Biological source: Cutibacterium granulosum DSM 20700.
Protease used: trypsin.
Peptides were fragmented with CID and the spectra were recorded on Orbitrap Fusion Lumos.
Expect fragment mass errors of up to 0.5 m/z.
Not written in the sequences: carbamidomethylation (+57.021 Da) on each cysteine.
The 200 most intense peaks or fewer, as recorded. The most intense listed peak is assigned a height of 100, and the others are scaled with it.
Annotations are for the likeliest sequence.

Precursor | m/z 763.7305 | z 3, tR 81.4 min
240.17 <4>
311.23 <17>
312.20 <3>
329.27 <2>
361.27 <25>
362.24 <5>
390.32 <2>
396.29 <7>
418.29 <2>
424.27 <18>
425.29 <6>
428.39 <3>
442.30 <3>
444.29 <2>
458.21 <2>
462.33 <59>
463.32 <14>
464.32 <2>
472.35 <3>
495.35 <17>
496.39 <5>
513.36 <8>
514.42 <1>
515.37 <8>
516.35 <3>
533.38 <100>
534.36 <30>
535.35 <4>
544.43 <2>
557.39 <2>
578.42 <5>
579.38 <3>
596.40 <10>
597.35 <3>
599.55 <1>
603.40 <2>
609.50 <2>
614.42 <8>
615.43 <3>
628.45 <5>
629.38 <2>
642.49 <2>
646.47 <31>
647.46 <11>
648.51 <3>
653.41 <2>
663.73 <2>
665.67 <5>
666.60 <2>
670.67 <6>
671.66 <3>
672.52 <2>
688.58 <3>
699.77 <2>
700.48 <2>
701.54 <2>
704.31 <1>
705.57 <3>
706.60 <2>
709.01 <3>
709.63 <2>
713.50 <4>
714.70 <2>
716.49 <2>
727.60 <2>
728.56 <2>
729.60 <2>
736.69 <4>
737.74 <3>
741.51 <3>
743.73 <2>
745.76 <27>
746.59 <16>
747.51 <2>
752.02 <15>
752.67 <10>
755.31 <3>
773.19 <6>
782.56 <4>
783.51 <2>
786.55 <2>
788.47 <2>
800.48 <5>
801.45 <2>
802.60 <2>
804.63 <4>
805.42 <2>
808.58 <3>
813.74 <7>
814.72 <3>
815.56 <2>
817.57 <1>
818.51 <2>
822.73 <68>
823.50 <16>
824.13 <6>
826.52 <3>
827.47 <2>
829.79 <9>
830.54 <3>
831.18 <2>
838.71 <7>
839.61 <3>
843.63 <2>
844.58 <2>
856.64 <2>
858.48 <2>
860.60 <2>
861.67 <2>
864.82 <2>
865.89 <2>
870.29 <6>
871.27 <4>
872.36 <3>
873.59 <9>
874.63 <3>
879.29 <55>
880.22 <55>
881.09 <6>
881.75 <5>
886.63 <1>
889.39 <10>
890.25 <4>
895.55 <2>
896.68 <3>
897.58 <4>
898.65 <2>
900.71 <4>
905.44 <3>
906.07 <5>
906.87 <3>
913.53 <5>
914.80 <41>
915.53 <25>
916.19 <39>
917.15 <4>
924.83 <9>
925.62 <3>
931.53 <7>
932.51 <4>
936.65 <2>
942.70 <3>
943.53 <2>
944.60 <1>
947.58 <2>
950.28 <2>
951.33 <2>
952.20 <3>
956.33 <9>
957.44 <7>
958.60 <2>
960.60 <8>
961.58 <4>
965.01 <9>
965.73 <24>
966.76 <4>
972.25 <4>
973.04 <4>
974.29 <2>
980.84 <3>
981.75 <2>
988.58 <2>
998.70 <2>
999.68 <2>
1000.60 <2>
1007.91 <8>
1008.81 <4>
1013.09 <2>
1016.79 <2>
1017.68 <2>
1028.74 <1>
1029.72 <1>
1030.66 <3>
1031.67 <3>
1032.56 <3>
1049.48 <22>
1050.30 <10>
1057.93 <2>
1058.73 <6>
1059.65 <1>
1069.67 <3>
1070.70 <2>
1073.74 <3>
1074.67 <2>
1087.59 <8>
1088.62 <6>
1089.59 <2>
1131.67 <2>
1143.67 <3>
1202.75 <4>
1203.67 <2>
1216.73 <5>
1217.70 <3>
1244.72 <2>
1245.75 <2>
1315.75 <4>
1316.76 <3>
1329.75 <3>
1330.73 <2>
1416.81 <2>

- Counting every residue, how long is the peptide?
  Number of residues: 20.

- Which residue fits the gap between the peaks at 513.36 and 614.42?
  That is a gap of 101.06, so it matches threonine (T) (residue mass 101.05).

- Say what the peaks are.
  y(2) +WR 361.27, y(3) +T 462.33, y(4) +A 533.38, y(5) +L 646.47, y(7) +QV 873.59, y(8) +S 960.60, y(9) +L 1073.74, y(10) +E 1202.75, y(13)^2+ +MGV 745.76, y(15)^2+ +TW 889.39, y(16)^2+ +A 924.83, b(4) 442.30, b(5) +A 513.36, b(6) +T 614.42, b(7) +W 800.48, b(8) +M 931.53, b(10) +GV 1087.59, b(11) +E 1216.73, b(12) +L 1329.75, b(15)^2+ +SQV 822.73, b(16)^2+ +L 879.29, b(17)^2+ +A 914.80, b(18)^2+ +T 965.01, y(4)-H2O 515.37, y(5)-H2O 628.45, y(16)-H2O^2+ 915.53, b(2)-H2O 240.17, b(3)-H2O 311.23, b(4)-H2O 424.27, b(5)-H2O 495.35, b(6)-H2O 596.40, b(8)-H2O 913.53, b(18)-H2O^2+ 956.33, y(2) 13C 362.24, y(3) 13C 463.32, b(5) 13C 514.42, y(4) 13C 534.36, b(6) 13C 615.43, y(5)-H2O 13C 629.38, y(5) 13C 647.46, b(7) 13C 801.45, y(7) 13C 874.63, b(8) 13C 932.51, y(8) 13C 961.58, y(9) 13C 1074.67, b(10) 13C 1088.62, y(10) 13C 1203.67, b(11) 13C 1217.70, b(12) 13C 1330.73

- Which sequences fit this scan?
  EQALATWMGVELSQVLATWR
Est. probability: 99%

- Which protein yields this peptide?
  2-oxoisovalerate dehydrogenase subunit alpha (H641_02598, U1GLM9), residues 175 to 194 (other genes whose proteins hold it: 2).

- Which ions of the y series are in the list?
  y2, y3, y4, y5, y7, y8, y9, y10, y13, y15 and y16.

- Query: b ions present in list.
  b4, b5, b6, b7, b8, b10, b11, b12, b15, b16, b17 and b18.

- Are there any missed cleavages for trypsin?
  None were missed.